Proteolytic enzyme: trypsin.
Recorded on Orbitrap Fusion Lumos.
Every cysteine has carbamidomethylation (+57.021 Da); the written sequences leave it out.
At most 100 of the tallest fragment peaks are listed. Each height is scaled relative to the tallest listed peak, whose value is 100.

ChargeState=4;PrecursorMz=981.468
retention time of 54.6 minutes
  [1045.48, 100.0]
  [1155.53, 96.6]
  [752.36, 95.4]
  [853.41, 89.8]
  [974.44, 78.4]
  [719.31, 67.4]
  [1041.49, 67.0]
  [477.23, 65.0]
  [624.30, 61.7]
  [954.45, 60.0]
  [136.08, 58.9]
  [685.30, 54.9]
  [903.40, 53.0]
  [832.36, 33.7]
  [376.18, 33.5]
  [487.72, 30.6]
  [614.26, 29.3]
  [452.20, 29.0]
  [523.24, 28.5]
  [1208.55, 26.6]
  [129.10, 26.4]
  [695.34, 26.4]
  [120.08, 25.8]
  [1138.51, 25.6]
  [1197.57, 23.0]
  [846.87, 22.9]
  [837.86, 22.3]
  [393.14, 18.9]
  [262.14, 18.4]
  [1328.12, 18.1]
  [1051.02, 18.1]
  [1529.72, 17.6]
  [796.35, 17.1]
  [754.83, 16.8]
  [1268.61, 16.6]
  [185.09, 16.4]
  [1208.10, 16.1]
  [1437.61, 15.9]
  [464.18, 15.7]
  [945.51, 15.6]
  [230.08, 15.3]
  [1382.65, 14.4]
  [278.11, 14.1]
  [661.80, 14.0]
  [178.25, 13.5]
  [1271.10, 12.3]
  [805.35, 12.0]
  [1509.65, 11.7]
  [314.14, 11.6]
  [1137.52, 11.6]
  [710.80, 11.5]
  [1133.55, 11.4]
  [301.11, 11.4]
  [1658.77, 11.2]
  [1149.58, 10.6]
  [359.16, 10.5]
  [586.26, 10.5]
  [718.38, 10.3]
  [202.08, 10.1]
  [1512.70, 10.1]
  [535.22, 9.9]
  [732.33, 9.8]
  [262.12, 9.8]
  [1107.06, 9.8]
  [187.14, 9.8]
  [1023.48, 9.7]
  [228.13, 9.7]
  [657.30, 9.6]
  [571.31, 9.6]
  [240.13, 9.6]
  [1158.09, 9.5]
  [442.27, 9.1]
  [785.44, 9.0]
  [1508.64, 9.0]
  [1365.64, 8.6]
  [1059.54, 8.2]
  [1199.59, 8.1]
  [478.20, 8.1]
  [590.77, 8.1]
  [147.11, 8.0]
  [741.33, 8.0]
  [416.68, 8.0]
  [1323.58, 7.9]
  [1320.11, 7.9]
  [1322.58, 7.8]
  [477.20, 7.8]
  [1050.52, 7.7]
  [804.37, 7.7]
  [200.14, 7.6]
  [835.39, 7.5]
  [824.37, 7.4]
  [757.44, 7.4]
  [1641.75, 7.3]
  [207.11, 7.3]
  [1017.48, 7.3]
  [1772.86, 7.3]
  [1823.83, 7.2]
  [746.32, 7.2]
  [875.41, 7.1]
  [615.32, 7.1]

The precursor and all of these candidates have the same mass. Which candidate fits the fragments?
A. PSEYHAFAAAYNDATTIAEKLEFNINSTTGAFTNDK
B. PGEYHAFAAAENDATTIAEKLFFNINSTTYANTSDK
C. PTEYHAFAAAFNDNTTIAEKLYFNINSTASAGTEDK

The answer is PSEYHAFAAAYNDATTIAEKLEFNINSTTGAFTNDK, option A.

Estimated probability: 99%
What each peak is:
- 120.08: imm(F)
- 129.10: y1-18
- 136.08: imm(Y)
- 147.11: y1
- 185.09: b2
- 200.14: internal NI-28
- 202.08: internal NS
- 228.13: internal NI
- 230.08: internal ND
- 262.12: internal FN
- 262.14: y2
- 278.11: internal YN
- 301.11: internal NDA
- 314.14: b3
- 359.16: y3-17
- 376.18: y3
- 393.14: internal YND
- 416.68: b7^2+
- 442.27: internal IAEK
- 452.20: b8^2+
- 464.18: internal AYND
- 477.20: b4
- 477.23: y4
- 478.20: internal FTND
- 487.72: b9^2+
- 523.24: b10^2+
- 586.26: a5
- 614.26: b5
- 624.30: y5
- 657.30: a6
- 661.80: b12^2+
- 685.30: b6
- 695.34: y6
- 710.80: b13-17^2+
- 719.31: b13^2+
- 746.32: b14-17^2+
- 752.36: y7
- 754.83: b14^2+
- 796.35: b15-18^2+
- 804.37: a7
- 805.35: b15^2+
- 832.36: b7
- 835.39: y8-18
- 846.87: b16-18^2+
- 853.41: y8
- 875.41: a8
- 903.40: b8
- 954.45: y9
- 974.44: b9
- 1017.48: a10
- 1023.48: y10-18
- 1041.49: y10
- 1045.48: b10
- 1050.52: y19^2+
- 1051.02: y19^2+ isotope
- 1107.06: y20^2+
- 1137.52: y11-18
- 1138.51: y11-17
- 1155.53: y11
- 1197.57: b22^2+
- 1199.59: y22-17^2+
- 1208.10: y22^2+
- 1208.55: b11
- 1268.61: y12
- 1271.10: b23^2+
- 1322.58: b12
- 1323.58: b12 isotope
- 1328.12: b24^2+
- 1365.64: y13-17
- 1382.65: y13
- 1437.61: b13
- 1508.64: b14
- 1509.65: b14 isotope
- 1512.70: y14-17
- 1529.72: y14
- 1641.75: y15-17
- 1658.77: y15
- 1823.83: b17